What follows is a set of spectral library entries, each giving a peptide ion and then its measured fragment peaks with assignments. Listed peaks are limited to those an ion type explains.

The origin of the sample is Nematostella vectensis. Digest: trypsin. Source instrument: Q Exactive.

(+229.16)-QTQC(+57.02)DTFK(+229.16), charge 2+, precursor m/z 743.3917
230.169=999 cleaved tag | 330.232=168 a1 | 358.227=282 b1 | 376.274=298 y1 | 459.275=98 b2 | 523.342=103 y2 | 587.332=78 b3 | 624.389=294 y3 | 739.417=63 y4 | 862.389=273 b5 |
899.446=87 y5 | 963.436=68 b6 | 1027.505=55 y6 | 1110.504=69 b7 | 1128.548=174 y7
Probability: 99%

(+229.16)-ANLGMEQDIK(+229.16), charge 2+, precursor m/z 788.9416
230.169=999 cleaved tag | 273.211=174 a1 | 301.206=279 b1 | 376.274=467 y1 | 387.254=68 a2 | 415.249=411 b2 | 489.358=739 y2 | 500.337=189 a3 | 528.332=178 b3 | 585.353=204 b4 |
604.385=122 y3 | 688.398=67 a5 | 716.392=138 b5 | 732.442=137 y4 | 779.941=62 precursor-H2O++ | 780.426=213 precursor-NH3++ | 845.435=175 b6 | 861.485=115 y5 | 973.492=99 b7 | 992.523=65 y6 |
1049.548=227 y7 | 1071.496=47 b8-NH3 | 1088.519=556 b8 | 1162.628=82 y8 | 1201.606=92 b9 | 1276.672=113 y9
Probability: 99%

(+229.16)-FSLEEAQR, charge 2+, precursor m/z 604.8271
101.071=156 immonium Q | 102.055=206 immonium E | 112.087=162 immonium R-NH3 | 120.080=69 immonium F | 158.092=157 y1-NH3 | 175.118=999 y1 | 200.102=97 int AQ | 230.169=865 cleaved tag | 286.150=157 y2-NH3 | 349.242=162 a1 |
357.187=68 y3-NH3 | 374.213=363 y3 | 377.237=205 b1 | 464.269=233 b2 | 503.255=248 y4 | 549.358=79 a3 | 577.352=274 b3 | 632.296=89 y5 | 678.399=126 a4 | 706.394=658 b4 |
745.379=68 y6 | 807.442=173 a5 | 832.413=315 y7 | 835.436=662 b5 | 906.473=259 b6
Probability: 99%